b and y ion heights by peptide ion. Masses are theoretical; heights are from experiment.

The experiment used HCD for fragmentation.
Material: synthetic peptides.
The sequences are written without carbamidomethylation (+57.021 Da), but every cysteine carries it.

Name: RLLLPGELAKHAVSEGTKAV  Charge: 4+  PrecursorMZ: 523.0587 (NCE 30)
<peaks>
<mz>496.361</mz><i>100</i> [b4]
<mz>650.398</mz><i>50</i> [b12²⁺]
<mz>691.362</mz><i>48</i> [y7]
<mz>531.958</mz><i>44</i> [y16³⁺]
<mz>383.277</mz><i>43</i> [b3]
<mz>779.477</mz><i>23</i> [b7]
<mz>475.287</mz><i>21</i> [y5]
<mz>748.907</mz><i>21</i> [y15²⁺]
<mz>797.433</mz><i>21</i> [y16²⁺]
<mz>599.333</mz><i>17</i> [y12²⁺]
<mz>655.875</mz><i>14</i> [y13²⁺]
<mz>699.933</mz><i>14</i> [b13²⁺]
<mz>614.880</mz><i>13</i> [b11²⁺]
<mz>433.935</mz><i>12</i> [b12³⁺]
<mz>604.330</mz><i>9</i> [y6]
<mz>189.123</mz><i>8</i> [y2]
<mz>410.256</mz><i>7</i> [b11³⁺]
<mz>466.958</mz><i>7</i> [b13³⁺]
<mz>317.218</mz><i>6</i> [y3]
<mz>437.586</mz><i>6</i> [y13³⁺]
<mz>538.982</mz><i>6</i> [b15³⁺]
<mz>720.396</mz><i>6</i> [y14²⁺]
<mz>118.086</mz><i>5</i> [y1]
<mz>390.242</mz><i>5</i> [b7²⁺]
<mz>495.968</mz><i>5</i> [b14³⁺]
<mz>346.185</mz><i>4</i> [y7²⁺]
<mz>499.767</mz><i>4</i> [y10²⁺]
<mz>563.814</mz><i>4</i> [y11²⁺]
<mz>634.370</mz><i>4</i> [b18³⁺]
<mz>658.049</mz><i>4</i> [b19³⁺]
<mz>790.430</mz><i>4</i> [y8]
<mz>998.527</mz><i>4</i> [y10]
<mz>297.210</mz><i>3</i> [b5²⁺]
<mz>446.784</mz><i>3</i> [b8²⁺]
<mz>743.449</mz><i>3</i> [b14²⁺]
<mz>861.468</mz><i>3</i> [y9]
<mz>887.005</mz><i>3</i> [b17²⁺]
<mz>270.192</mz><i>2</i> [b2]
<mz>325.721</mz><i>2</i> [b6²⁺]
<mz>418.266</mz><i>2</i> [y4]
<mz>480.600</mz><i>2</i> [y14³⁺]
<mz>836.481</mz><i>2</i> [b16²⁺]
<mz>892.561</mz><i>2</i> [b8]
<mz>963.599</mz><i>2</i> [b9]
<mz>557.990</mz><i>1</i> [b16³⁺]
<mz>591.672</mz><i>1</i> [b17³⁺]
<mz>807.970</mz><i>1</i> [b15²⁺]
<mz>1091.693</mz><i>1</i> [b10]
</peaks>

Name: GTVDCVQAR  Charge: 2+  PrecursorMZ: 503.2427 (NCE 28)
<peaks>
<mz>748.341</mz><i>100</i> [y6]
<mz>633.314</mz><i>37</i> [y5]
<mz>847.409</mz><i>28</i> [y7]
<mz>374.215</mz><i>22</i> [y3]
<mz>424.208</mz><i>20</i> [y7²⁺]
<mz>473.283</mz><i>18</i> [y4]
<mz>159.076</mz><i>15</i> [b2]
<mz>246.156</mz><i>11</i> [y2]
<mz>175.119</mz><i>5</i> [y1]
<mz>317.160</mz><i>5</i> [y5²⁺]
<mz>373.172</mz><i>5</i> [b4]
<mz>374.674</mz><i>3</i> [y6²⁺]
<mz>258.145</mz><i>2</i> [b3]
<mz>474.732</mz><i>2</i> [y8²⁺]
<mz>533.202</mz><i>2</i> [b5]
<mz>632.271</mz><i>1</i> [b6]
</peaks>

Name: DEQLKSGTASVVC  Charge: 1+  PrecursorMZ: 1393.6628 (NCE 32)
<peaks>
<mz>373.135</mz><i>100</i> [b3]
<mz>486.219</mz><i>33</i> [b4]
<mz>701.346</mz><i>23</i> [b6]
<mz>245.077</mz><i>22</i> [b2]
<mz>908.451</mz><i>12</i> [y9]
<mz>758.368</mz><i>6</i> [b7]
<mz>859.416</mz><i>6</i> [b8]
<mz>1116.553</mz><i>5</i> [b11]
<mz>1215.622</mz><i>5</i> [b12]
<mz>614.314</mz><i>4</i> [b5]
<mz>930.453</mz><i>4</i> [b9]
<mz>1017.485</mz><i>4</i> [b10]
<mz>278.117</mz><i>3</i> [y2]
<mz>1021.535</mz><i>3</i> [y10]
<mz>179.048</mz><i>2</i> [y1]
<mz>377.185</mz><i>2</i> [y3]
</peaks>